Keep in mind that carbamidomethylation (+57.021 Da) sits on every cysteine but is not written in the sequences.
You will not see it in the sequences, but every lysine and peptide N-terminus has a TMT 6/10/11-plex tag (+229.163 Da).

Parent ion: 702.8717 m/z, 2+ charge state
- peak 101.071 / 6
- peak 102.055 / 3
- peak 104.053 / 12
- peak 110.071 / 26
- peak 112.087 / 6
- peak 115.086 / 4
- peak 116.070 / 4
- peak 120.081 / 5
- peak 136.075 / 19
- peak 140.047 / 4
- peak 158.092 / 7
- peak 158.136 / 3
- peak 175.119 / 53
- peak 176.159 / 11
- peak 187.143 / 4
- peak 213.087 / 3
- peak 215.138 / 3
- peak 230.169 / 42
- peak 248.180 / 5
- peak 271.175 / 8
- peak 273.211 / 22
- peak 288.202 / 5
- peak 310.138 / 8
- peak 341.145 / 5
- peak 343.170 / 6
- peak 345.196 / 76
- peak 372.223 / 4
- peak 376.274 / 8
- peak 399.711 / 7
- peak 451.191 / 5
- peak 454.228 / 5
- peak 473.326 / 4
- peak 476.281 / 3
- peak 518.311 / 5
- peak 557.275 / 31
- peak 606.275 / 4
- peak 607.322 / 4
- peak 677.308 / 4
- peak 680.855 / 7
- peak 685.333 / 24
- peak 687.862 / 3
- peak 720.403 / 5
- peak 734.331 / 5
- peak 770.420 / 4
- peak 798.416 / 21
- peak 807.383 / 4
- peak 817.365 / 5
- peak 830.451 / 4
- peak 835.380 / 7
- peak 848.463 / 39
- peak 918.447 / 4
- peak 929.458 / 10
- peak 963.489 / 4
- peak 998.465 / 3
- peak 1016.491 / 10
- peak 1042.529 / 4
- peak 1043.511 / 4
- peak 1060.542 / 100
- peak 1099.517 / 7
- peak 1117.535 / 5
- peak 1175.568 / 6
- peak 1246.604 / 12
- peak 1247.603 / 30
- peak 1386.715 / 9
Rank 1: DPDQLMSTLR - near certain
Formula: C56[13C]4H102N15[15N]O20S | Calculated monoisotopic mass: 1403.7282 Da | Matched intensity: 67% | Backbone bonds with an ion: 9 of 9 | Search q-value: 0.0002 | Species: Nematostella vectensis | Residues the ladder does not order: none
Assigned peaks: y9 (1060.54), b1 (345.20), y1 (175.12), cleaved tag (230.17), y7 (848.46), b3 (557.28), b4 (685.33), b5 (798.42), imm(M) (104.05), b6 (929.46), b7 (1016.49), y2-NH3 (271.18), y1-NH3 (158.09), b8-H2O (1099.52), imm(Q) (101.07), imm(R-NH3) (112.09), int. PDQ (341.15), int. PDQL (454.23), b8 (1117.54), y2 (288.20), y6 (720.40), y5 (607.32), int. TL-CO (187.14), y9-H2O (1042.53), y8 (963.49), y7-H2O (830.45), y3-NH3 (372.22), y9-NH3 (1043.51), a5 (770.42), int. TL (215.14), y4 (476.28), int. PD (213.09)

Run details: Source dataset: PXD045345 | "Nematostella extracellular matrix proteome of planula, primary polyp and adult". Sample source (organism): Nematostella vectensis. Conditions of this sample: material: decellularized mesoglea (extracellular matrix). Proteins were digested with trypsin. The instrument used was Q Exactive.